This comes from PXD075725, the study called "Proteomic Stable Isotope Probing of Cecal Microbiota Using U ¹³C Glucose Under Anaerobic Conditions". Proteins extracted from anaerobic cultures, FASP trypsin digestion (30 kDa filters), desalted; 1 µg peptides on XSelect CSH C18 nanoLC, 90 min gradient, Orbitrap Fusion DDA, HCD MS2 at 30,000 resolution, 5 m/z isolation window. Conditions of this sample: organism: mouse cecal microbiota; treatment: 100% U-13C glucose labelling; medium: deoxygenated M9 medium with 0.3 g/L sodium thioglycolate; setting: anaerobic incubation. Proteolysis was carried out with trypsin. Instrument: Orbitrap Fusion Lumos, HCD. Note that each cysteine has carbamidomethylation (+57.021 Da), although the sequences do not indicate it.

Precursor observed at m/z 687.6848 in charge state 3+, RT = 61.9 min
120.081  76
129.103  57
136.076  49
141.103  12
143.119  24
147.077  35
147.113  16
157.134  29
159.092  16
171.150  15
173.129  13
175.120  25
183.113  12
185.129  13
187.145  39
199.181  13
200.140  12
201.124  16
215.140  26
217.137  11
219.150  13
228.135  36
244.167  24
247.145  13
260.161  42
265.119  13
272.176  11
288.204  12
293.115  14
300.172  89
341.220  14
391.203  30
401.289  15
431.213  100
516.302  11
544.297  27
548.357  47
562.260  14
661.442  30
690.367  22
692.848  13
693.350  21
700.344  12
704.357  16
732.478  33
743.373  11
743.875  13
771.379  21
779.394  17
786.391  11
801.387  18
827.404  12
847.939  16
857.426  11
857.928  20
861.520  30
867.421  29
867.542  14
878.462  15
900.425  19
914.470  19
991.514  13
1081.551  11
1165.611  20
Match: SGVTHFAAENGEEALFIIR, very strong, 99%
Calculated monoisotopic mass: 2060.0327 Da
Explained intensity: 21%
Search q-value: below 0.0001
Observed mass: 2060.033 Da
What each peak is:
* 120.081 = imm. F
* 175.120 = y1
* 288.204 = y2
* 401.289 = y3
* 548.357 = y4
* 661.442 = y5
* 700.344 = b7
* 732.478 = y6
* 771.379 = b8
* 861.520 = y7
* 900.425 = b9